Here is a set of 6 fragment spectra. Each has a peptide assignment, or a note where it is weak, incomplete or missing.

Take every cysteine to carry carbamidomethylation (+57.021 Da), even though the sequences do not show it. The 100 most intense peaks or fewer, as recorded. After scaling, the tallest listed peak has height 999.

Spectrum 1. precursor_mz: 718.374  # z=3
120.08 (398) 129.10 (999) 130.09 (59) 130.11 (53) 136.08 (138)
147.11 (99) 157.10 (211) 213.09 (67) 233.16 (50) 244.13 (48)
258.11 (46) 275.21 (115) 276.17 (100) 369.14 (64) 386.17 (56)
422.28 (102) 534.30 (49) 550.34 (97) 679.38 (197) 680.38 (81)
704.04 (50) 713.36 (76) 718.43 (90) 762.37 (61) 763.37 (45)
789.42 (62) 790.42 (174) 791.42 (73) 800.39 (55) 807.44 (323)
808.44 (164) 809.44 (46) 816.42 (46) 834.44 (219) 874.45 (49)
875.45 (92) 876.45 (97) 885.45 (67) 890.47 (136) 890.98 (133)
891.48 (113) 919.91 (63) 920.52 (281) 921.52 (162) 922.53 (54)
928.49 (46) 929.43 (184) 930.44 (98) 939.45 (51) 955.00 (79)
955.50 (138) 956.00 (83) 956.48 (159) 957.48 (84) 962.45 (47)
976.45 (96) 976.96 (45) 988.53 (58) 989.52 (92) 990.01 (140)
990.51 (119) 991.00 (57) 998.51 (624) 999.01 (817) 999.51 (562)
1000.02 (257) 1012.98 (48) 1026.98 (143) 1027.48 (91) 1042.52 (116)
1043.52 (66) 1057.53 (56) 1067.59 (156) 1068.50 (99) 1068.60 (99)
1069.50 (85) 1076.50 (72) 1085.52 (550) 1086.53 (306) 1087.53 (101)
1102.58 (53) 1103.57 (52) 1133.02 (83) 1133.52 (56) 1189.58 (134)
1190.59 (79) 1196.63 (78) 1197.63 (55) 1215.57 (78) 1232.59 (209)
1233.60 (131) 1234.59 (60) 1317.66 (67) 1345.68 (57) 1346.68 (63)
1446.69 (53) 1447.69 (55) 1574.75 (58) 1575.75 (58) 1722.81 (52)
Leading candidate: (+42.01)-ISEGRPTTAEFLQEQFKK as its M+2 isotope [99%]
Labelled peaks: 120.08 is immonium F | 129.10 is y_1-H2O | 130.09 is y_1-NH3 | 130.11 is y_1-H2O M+1 | 147.11 is y_1 | 275.21 is y_2 | 386.17 is int QEQ | 422.28 is y_3 | 534.30 is y_8++ | 550.34 is y_4 | 679.38 is y_5 | 680.38 is y_5 M+1 | 789.42 is y_6-H2O | 790.42 is y_6-NH3 | 791.42 is y_6-NH3 M+1 | 807.44 is y_6 | 808.44 is y_6 M+1 | 809.44 is y_6 M+2 | 890.47 is y_15++ | 890.98 is y_15++ M+1 | 891.48 is y_15++ M+2 | 920.52 is y_7 | 921.52 is y_7 M+1 | 922.53 is y_7 M+2 | 955.00 is y_16++ | 955.50 is y_16++ M+1 | 956.00 is y_16++ M+2 | 956.48 is y_16++ M+3 | 990.01 is y_17-NH3++ | 990.51 is y_17-NH3++ M+1 | 991.00 is y_17-NH3++ M+2 | 998.51 is y_17++ | 999.01 is y_17++ M+1 | 999.51 is y_17++ M+2 | 1000.02 is y_17++ M+3 | 1067.59 is y_8 | 1068.60 is y_8 M+1 | 1196.63 is y_9 | 1197.63 is y_9 M+1

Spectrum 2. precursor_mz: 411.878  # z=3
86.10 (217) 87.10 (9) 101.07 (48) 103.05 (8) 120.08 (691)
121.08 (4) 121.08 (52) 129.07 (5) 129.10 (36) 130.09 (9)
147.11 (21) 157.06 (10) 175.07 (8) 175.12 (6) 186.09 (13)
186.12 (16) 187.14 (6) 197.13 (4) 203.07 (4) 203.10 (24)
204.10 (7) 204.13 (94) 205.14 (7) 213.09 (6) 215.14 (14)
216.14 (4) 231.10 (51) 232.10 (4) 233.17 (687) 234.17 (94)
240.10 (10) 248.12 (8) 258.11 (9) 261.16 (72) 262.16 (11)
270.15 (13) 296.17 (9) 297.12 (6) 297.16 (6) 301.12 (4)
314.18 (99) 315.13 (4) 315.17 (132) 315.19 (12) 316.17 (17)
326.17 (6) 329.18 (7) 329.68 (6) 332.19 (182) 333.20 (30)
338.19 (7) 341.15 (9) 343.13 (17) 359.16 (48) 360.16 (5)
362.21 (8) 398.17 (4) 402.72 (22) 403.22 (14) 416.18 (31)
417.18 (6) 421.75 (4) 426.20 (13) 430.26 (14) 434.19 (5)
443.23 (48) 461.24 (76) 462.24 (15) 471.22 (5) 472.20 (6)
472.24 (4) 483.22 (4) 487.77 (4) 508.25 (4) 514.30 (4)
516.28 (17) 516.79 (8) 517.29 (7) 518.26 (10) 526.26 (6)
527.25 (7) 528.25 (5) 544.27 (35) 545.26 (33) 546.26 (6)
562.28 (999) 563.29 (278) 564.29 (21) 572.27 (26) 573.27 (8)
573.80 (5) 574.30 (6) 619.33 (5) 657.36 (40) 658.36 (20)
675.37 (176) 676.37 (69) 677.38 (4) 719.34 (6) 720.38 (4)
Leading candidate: DLKNSIETANK as its M+1 isotope [45%] or DLKN(+0.98)SIETANK [35%] or DLKN(+0.98)SITEANK [10%]
Labelled peaks under the best match: 86.10 is immonium L/I | 87.10 is immonium L/I M+1 | 129.10 is y_1-H2O | 130.09 is y_1-NH3 | 147.11 is y_1 | 186.09 is int AN | 203.10 is int ET-CO | 213.09 is int ET-H2O | 231.10 is int ET | 232.10 is int ET M+1 | 314.18 is y_3-H2O | 315.17 is y_3-NH3 | 315.19 is y_3-H2O M+1 | 316.17 is y_3-NH3 M+1 | 329.18 is y_6-H2O++ | 329.68 is y_6-H2O++ M+1 | 332.19 is y_3 | 333.20 is y_3 M+1 | 338.19 is y_6++ | 416.18 is int ETAN | 417.18 is int ETAN M+1 | 544.27 is y_5-H2O | 545.26 is y_5-NH3 | 546.26 is y_5-NH3 M+1 | 562.28 is y_5 | 563.29 is y_5 M+1 | 564.29 is y_5 M+2 | 657.36 is y_6-H2O | 658.36 is y_6-H2O M+1 | 675.37 is y_6 | 676.37 is y_6 M+1 | 677.38 is y_6 M+2

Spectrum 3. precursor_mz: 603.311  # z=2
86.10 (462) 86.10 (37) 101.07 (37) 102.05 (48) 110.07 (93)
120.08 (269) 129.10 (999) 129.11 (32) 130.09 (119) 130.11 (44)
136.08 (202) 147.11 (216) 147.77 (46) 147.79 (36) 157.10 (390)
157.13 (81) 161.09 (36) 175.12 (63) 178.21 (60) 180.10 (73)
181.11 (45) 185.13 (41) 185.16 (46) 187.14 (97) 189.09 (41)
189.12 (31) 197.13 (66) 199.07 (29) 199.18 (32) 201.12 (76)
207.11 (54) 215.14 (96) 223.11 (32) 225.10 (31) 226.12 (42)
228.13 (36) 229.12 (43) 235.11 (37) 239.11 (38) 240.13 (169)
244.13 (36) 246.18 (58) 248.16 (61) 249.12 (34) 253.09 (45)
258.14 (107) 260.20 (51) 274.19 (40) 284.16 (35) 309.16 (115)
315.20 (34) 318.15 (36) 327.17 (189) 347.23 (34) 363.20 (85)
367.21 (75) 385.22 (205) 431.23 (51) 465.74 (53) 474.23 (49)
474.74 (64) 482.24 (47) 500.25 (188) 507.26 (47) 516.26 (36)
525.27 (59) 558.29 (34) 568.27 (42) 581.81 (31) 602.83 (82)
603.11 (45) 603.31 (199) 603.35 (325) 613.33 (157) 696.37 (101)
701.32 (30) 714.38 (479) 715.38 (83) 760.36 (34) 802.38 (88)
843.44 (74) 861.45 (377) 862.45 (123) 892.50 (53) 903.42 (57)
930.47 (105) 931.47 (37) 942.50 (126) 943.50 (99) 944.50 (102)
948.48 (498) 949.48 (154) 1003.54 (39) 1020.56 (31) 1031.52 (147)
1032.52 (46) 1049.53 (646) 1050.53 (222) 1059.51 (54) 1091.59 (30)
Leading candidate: (+42.01)-ITSFTIDHTK as its M+1 isotope [90%]
Labelled peaks: 86.10 is immonium L/I | 110.07 is immonium H | 120.08 is immonium F | 129.10 is y_1-H2O | 130.09 is y_1-NH3 | 130.11 is y_1-H2O M+1 | 147.11 is y_1 | 161.09 is int TS-CO | 187.14 is int TI-CO | 189.09 is int TS | 197.13 is int TI-H2O | 201.12 is int ID-CO | 207.11 is int SF-CO | 215.14 is int TI | 225.10 is int DH-CO | 229.12 is int ID | 235.11 is int SF | 239.11 is int HT | 248.16 is y_2 | 249.12 is int FT | 253.09 is int DH | 367.21 is y_3-H2O | 385.22 is y_3 | 431.23 is y_7++ | 465.74 is y_8-H2O++ | 474.74 is y_8++ | 482.24 is y_4-H2O | 500.25 is y_4 | 516.26 is y_9-H2O++ | 525.27 is y_9++ | 613.33 is y_5 | 696.37 is y_6-H2O | 714.38 is y_6 | 715.38 is y_6 M+1 | 843.44 is y_7-H2O | 861.45 is y_7 | 862.45 is y_7 M+1 | 930.47 is y_8-H2O | 931.47 is y_8-H2O M+1 | 948.48 is y_8 | 949.48 is y_8 M+1 | 1031.52 is y_9-H2O | 1032.52 is y_9-H2O M+1 | 1049.53 is y_9 | 1050.53 is y_9 M+1

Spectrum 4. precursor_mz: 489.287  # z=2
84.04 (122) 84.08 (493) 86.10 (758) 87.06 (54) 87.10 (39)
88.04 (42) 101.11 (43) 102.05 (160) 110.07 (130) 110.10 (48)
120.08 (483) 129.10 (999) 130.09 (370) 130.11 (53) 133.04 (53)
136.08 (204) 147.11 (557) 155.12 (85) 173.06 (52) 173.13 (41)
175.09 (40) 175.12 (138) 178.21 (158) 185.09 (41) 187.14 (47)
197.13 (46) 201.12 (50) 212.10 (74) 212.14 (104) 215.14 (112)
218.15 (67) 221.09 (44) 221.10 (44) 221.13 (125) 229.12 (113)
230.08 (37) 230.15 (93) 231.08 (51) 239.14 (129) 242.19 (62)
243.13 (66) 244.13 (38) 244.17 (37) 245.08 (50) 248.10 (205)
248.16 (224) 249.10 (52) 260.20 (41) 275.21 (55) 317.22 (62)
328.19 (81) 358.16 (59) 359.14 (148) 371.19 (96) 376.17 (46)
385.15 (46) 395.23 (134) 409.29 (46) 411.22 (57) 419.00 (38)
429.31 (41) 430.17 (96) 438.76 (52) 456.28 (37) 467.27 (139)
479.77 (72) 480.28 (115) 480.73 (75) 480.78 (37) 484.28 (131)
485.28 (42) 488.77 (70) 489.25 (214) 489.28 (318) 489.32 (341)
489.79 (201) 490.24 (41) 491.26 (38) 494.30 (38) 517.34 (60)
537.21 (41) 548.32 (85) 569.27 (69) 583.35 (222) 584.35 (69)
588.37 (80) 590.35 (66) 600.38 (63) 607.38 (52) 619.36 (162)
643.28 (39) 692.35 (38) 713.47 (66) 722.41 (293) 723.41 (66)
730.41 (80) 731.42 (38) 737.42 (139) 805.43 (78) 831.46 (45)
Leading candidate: no peptide assigned

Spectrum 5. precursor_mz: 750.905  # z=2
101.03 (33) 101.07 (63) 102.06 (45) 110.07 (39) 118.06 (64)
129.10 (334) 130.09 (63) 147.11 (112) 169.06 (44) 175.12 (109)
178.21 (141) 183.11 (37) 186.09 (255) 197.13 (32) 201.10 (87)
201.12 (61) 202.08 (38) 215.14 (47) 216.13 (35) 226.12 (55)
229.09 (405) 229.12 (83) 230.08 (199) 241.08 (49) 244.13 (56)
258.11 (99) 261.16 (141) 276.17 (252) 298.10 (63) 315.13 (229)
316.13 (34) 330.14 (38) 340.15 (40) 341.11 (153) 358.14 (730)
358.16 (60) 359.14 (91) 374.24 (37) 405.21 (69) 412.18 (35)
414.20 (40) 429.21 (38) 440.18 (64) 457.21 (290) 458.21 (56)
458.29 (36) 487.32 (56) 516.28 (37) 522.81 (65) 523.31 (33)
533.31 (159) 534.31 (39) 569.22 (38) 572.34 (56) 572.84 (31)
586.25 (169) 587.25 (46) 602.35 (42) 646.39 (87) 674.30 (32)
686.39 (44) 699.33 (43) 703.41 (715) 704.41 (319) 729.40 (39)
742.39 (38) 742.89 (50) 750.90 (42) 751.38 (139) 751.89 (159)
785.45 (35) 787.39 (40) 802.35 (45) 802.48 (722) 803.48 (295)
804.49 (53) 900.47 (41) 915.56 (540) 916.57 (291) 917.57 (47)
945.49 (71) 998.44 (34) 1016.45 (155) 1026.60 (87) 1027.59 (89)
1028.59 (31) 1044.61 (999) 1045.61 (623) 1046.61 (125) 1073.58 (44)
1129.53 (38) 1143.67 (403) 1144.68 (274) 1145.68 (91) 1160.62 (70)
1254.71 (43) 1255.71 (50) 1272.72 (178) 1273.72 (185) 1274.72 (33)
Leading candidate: (+42.01)-GQ(+0.98)EVEIVGIKETR [90%]
Labelled peaks: 102.06 is immonium E | 175.12 is y_1 | 201.12 is int EV-CO | 229.12 is int EV | 276.17 is y_2 | 340.15 is int Q(+0.98)EV-H2O | 358.16 is int Q(+0.98)EV | 405.21 is y_3 | 458.29 is y_8++ | 516.28 is y_4-NH3 | 522.81 is y_9++ | 523.31 is y_9++ M+1 | 533.31 is y_4 | 534.31 is y_4 M+1 | 572.34 is y_10++ | 572.84 is y_10++ M+1 | 646.39 is y_5 | 686.39 is y_6-NH3 | 703.41 is y_6 | 704.41 is y_6 M+1 | 742.39 is precursor-NH3++ | 742.89 is precursor-NH3++ M+1 | 750.90 is precursor++ | 785.45 is y_7-NH3 | 802.48 is y_7 | 803.48 is y_7 M+1 | 804.49 is y_7 M+2 | 915.56 is y_8 | 916.57 is y_8 M+1 | 917.57 is y_8 M+2 | 1026.60 is y_9-H2O | 1027.59 is y_9-NH3 | 1028.59 is y_9-NH3 M+1 | 1044.61 is y_9 | 1045.61 is y_9 M+1 | 1046.61 is y_9 M+2 | 1143.67 is y_10 | 1144.68 is y_10 M+1 | 1145.68 is y_10 M+2 | 1254.71 is y_11-H2O | 1255.71 is y_11-H2O M+1 | 1272.72 is y_11 | 1273.72 is y_11 M+1 | 1274.72 is y_11 M+2

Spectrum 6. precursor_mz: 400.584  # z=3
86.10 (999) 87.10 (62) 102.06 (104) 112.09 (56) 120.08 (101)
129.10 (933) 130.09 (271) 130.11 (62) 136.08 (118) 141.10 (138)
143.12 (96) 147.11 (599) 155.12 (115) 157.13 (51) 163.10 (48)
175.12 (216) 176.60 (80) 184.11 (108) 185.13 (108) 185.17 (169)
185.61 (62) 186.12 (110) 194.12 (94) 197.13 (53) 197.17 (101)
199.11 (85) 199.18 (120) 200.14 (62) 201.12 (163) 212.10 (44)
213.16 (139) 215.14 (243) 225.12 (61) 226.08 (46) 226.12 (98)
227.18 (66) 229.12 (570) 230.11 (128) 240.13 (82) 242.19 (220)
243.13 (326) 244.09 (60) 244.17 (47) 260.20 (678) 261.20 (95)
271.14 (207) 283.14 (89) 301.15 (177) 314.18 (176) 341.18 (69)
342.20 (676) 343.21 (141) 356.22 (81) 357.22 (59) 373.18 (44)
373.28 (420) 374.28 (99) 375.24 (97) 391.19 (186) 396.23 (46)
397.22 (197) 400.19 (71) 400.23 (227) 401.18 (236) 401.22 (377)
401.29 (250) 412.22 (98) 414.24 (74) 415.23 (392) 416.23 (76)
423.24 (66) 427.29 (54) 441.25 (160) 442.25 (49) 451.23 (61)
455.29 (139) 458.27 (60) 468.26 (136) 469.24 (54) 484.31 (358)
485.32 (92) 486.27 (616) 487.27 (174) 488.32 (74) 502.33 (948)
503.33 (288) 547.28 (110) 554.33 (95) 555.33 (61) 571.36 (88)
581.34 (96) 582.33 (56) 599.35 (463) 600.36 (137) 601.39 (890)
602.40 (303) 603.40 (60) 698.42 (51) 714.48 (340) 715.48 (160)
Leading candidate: no peptide assigned

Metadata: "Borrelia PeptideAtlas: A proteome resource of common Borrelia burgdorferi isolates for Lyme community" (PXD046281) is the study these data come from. Taxonomy: Borreliella burgdorferi. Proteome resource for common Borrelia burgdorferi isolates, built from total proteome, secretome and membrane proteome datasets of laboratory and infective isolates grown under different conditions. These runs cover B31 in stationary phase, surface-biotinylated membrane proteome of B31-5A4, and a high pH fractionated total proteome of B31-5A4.